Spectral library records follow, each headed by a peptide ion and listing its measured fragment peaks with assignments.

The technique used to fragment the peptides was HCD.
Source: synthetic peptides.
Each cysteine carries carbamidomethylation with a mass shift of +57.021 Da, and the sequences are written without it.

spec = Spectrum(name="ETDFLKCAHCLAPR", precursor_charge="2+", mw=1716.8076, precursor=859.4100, mzs=[120.081,129.102,140.070,175.119,195.076,213.086,235.107,242.186,255.144,263.103,272.172,310.102,328.113,343.208,346.123,364.151,447.186,456.291,465.198,475.182,492.726,493.188,556.775,578.280,606.274,613.321,616.325,686.852,713.288,744.366,753.382,794.891,824.418,841.394,850.402,893.443,984.449,1112.546,1225.631,1226.618], intensities=[0.22,0.26,0.08,0.08,0.09,0.06,0.06,0.06,0.09,0.07,0.30,0.11,0.23,0.18,0.29,0.06,0.12,0.10,0.17,0.12,0.05,0.17,0.27,0.05,0.07,0.14,0.28,0.20,0.05,0.09,0.36,0.08,0.41,0.07,0.38,0.05,1.00,0.70,0.22,0.12], ann=["immonium F","","","y1","","b2-H2O","int DF-CO","int LK","y2-NH3","int DF","y2","","b3-H2O","y3","b3","int TDF","","y4","a4","b4-H2O","y8++","b4","y9++","a5","b5","y10++","y5","y11++","","y12++","y6","y13++","y7","","prec-H2O++","","y8","y9","y10",""])
ID confidence: 0.99

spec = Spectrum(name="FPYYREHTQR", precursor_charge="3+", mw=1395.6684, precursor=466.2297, mzs=[120.081,129.102,136.076,175.119,217.134,233.128,245.129,261.123,299.139,303.177,384.858,404.225,409.700,411.203,411.536,413.717,417.207,423.698,486.243,486.738,495.249,538.255,541.283,546.764,547.264,554.769,559.261,567.777,568.270,576.781,581.771,603.294,608.286,616.302,616.796,625.307,670.323,809.401,972.471,978.448], intensities=[0.48,0.01,0.04,0.07,0.06,0.09,0.02,0.02,0.01,0.02,0.01,0.04,0.02,0.06,0.06,0.03,0.50,0.01,0.02,0.04,0.33,0.02,0.04,0.01,0.02,0.02,0.02,0.05,0.10,1.00,0.02,0.02,0.02,0.04,0.10,0.87,0.03,0.02,0.02,0.01], ann=["immonium F","","immonium Y","y1","a2","int PY-CO","b2","int PY","","y2","y8+++","y3","","","","y6++","y9+++","","y7-H2O++","y7-NH3++","y7++","","y4","","","","","y8-H2O++","y8-NH3++","y8++","","","","y9-H2O++","y9-NH3++","y9++","y5","y6-NH3","y7-NH3",""])
ID confidence: 0.99